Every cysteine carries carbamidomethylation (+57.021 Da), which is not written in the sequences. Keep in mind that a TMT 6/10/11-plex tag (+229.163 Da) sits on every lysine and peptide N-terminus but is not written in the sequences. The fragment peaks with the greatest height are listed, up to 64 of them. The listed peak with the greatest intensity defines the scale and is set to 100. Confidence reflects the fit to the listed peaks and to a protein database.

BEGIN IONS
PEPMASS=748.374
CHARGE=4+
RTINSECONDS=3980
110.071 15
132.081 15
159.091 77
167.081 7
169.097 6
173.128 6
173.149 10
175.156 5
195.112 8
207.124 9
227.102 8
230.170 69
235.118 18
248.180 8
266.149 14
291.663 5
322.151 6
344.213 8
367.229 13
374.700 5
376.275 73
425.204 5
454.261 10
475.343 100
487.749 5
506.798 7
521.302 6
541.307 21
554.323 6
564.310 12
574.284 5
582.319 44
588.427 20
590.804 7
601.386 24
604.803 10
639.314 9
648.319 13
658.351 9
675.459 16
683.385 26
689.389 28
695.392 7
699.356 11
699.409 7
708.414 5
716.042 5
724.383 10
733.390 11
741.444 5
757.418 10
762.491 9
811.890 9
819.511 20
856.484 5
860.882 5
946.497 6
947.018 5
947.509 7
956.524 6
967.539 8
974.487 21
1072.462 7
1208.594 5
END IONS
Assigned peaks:
m/z 376.275: y1 +K
m/z 475.343: y2 +V
m/z 588.427: y3 +I
m/z 675.459: y4 +S
m/z 762.491: y5 +S
m/z 819.511: y6 +G
m/z 367.229: b1 +H
m/z 454.261: b2 +S
m/z 582.319: b3 +Q
m/z 291.663: b3++
m/z 1072.462: b7
m/z 860.882: b13++
m/z 564.310: b3-H2O
m/z 374.700: b5-H3PO4++
m/z 974.487: b7-H3PO4
m/z 487.749: b7-H3PO4++
m/z 1208.594: b9-H3PO4
m/z 604.803: b9-H3PO4++
m/z 648.319: b10-H3PO4++
m/z 811.890: b13-H3PO4++
m/z 554.323: a3
m/z 169.097: int PA
m/z 195.112: int PP
m/z 207.124: int PH-CO
m/z 227.102: int PE
m/z 235.118: int PH
m/z 266.149: int PPA
m/z 322.151: int PHS
m/z 425.204: int PTEP
m/z 110.071: imm H
m/z 159.091: imm W
m/z 230.170: whole tag
Likeliest peptide: HSQPS(+79.97)PEPHSPTEPPAWGSSIVK, probability 0.99
Modified residues: phosphorylation on S5 | Elemental formula: C125[13C]8H203N32[15N]2O42P | Explained intensity: 68% | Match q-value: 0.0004 | Source protein: DENN domain-containing protein 4C (DENND4C, Q5VZ89) | Neutral mass: 2989.467 Da | Residues whose order the peaks leave open: P4-E7, P8-E13, P14-W17

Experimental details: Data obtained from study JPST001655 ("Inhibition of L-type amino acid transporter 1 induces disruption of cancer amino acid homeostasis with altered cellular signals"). Material from Homo sapiens was analysed. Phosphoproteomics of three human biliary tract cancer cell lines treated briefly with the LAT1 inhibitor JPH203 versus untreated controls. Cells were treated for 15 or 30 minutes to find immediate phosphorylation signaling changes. The sample: material: biliary tract cancer cells; strain: KKU-100; time: 15 min; extract: Fe(III)-IMAC phosphopeptide enrichment. The digesting enzyme was trypsin. These spectra were measured on Q Exactive.